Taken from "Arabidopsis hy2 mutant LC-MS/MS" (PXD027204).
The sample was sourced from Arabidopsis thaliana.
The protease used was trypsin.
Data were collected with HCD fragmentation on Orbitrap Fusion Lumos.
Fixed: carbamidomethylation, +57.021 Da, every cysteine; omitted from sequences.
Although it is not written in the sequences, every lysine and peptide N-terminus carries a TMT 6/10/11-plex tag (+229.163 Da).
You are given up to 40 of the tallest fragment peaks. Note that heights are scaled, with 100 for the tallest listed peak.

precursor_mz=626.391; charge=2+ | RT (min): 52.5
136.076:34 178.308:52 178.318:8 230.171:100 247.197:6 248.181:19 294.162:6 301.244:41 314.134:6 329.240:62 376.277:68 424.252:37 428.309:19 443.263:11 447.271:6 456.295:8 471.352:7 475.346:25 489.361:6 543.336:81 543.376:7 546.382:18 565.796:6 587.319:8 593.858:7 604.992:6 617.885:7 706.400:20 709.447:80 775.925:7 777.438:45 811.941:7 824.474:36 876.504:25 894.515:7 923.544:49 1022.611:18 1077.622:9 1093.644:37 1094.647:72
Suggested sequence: VVDYAVK
Confidence in the match: 99%
Runners-up: nothing close
Mods: only the fixed ones; Chemical formula: C53[13C]8H100N10[15N]2O15; Calculated monoisotopic mass: 1250.7640 Da; Measured neutral mass: 1250.767 Da; Order not fixed by the main ion series: none
Fragment annotation: imm(Y) = 136.076, tag ion = 230.171, a1 = 301.244, b1 = 329.240, y1 = 376.277, b2 = 428.309, y2 = 475.346, b3 = 543.336, y3 = 546.382, b4 = 706.400, y4 = 709.447, b5 = 777.438, y5 = 824.474, b6 = 876.504, y6 = 923.544